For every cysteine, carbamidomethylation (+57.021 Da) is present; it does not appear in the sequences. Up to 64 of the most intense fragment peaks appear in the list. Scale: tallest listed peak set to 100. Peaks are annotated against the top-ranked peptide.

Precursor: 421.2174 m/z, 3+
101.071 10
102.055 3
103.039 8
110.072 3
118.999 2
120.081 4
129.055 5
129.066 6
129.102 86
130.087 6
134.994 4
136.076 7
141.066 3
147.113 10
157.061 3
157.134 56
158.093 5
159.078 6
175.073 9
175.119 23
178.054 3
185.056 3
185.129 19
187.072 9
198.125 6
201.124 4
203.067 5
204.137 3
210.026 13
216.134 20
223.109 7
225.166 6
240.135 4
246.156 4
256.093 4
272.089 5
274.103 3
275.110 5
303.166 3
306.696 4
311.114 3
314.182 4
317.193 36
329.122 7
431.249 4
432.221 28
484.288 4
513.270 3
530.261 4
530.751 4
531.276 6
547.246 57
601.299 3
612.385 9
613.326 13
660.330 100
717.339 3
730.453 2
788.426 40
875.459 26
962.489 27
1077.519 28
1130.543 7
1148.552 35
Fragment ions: 175.119 (y1 +R) | 246.156 (y2 +A) | 317.193 (y3 +A) | 432.221 (y4 +D) | 547.246 (y5 +D) | 660.330 (y6 +L) | 788.426 (y7 +K) | 875.459 (y8 +S) | 962.489 (y9 +S) | 1077.519 (y10 +D) | 1148.552 (y11 +A) | 185.129 (b2 +LA) | 158.093 (y1-NH3) | 530.261 (y10-H2O++) | 530.751 (y10-NH3++) | 1130.543 (y11-H2O) | 157.134 (a2) | 157.061 (int SS-H2O) | 159.078 (int AD-CO) | 175.073 (int SS) | 185.056 (int DS-H2O) | 187.072 (int AD) | 198.125 (int SK-H2O) | 203.067 (int DS) | 216.134 (int SK) | 256.093 (int ADS-H2O) | 274.103 (int ADS) | 303.166 (int SSK)
Peptide: LADSSKLDDAAR
Conf.: 0.99
PTMs: none
Calculated monoisotopic mass: 1260.6310 Da
Mass error: -0.5 ppm
Matched intensity: 68%
Organism: Saccharomyces cerevisiae
Measured neutral mass: 1260.630 Da
Order taken from the database: none

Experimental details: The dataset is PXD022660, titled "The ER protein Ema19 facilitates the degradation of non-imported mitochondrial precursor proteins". The study covers Chlamydomonas reinhardtii and Saccharomyces cerevisiae. The sample: material: cell lysate; medium: full medium with 2% glucose; extract: GFP-Trap co-immunoprecipitation, on-bead tryptic digest. Peptides were generated by digestion with trypsin. Instrument for these spectra: Q Exactive HF. Fragments with a clear isotope pattern were recalculated as singly charged ions.